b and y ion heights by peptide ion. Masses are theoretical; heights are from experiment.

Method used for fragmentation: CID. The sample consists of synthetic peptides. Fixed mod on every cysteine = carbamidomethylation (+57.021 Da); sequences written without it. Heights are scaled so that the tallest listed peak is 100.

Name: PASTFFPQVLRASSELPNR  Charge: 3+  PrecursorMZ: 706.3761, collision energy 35
250.153/1 <y4++>
256.129/1 <b3>
289.162/1 <y2>
357.177/2 <b4>
358.190/1 <y6++>
386.215/1 <y3>
437.225/1 <y8++>
499.299/5 <y4>
504.245/4 <b5>
515.275/2 <y9++>
571.817/3 <y10++>
621.352/2 <y11++>
622.843/1 <b11++>
628.341/1 <y5>
651.314/8 <b6>
658.362/2 <b12++>
685.381/8 <y12++>
715.373/1 <y6>
733.907/52 <y13++>
745.394/1 <b14++>
748.366/1 <b7>
802.405/2 <y7>
807.442/61 <y14++>
809.915/3 <b15++>
866.457/1 <b16++>
873.442/1 <y8>
876.425/1 <b8>
880.976/41 <y15++>
914.983/1 <b17++>
931.500/24 <y16++>
972.005/1 <b18++>
975.016/100 <y17++>
975.493/100 <b9>
1029.544/1 <y9>
1088.578/1 <b10>
1142.628/1 <y10>
1241.696/1 <y11>
1244.679/1 <b11>
1315.716/1 <b12>
1489.780/1 <b14>

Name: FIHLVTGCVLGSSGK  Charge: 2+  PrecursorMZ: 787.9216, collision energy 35
261.160/2 <b2>
291.166/3 <y3>
324.190/1 <y7++>
378.198/4 <y4>
398.219/46 <b3>
404.205/1 <y8++>
435.220/20 <y5>
483.240/10 <y10++>
511.303/44 <b4>
514.273/3 <b9++>
548.304/13 <y6>
589.316/2 <y12++>
599.326/2 <b11++>
610.371/54 <b5>
647.372/8 <y7>
657.845/84 <y13++>
686.358/4 <b13++>
711.419/28 <b6>
714.387/9 <y14++>
714.869/9 <b14++>
768.440/8 <b7>
807.403/14 <y8>
864.424/58 <y9>
928.471/5 <b8>
965.472/100 <y10>
1027.539/7 <b9>
1064.541/88 <y11>
1140.623/19 <b10>
1177.625/43 <y12>
1197.645/6 <b11>
1284.677/4 <b12>
1314.683/6 <y13>
1371.709/3 <b13>
1427.767/2 <y14>
1428.730/4 <b14>

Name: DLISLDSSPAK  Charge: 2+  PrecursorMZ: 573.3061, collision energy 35
218.150/1 <y2>
229.118/5 <b2>
245.137/1 <y5++>
315.203/1 <y3>
342.202/5 <b3>
359.193/2 <y7++>
402.235/1 <y4>
429.234/18 <b4>
459.251/2 <y9++>
489.267/2 <y5>
542.318/7 <b5>
604.294/2 <y6>
657.345/4 <b6>
717.378/100 <y7>
804.410/5 <y8>
831.409/1 <b8>
917.494/2 <y9>
928.462/2 <b9>
999.499/2 <b10>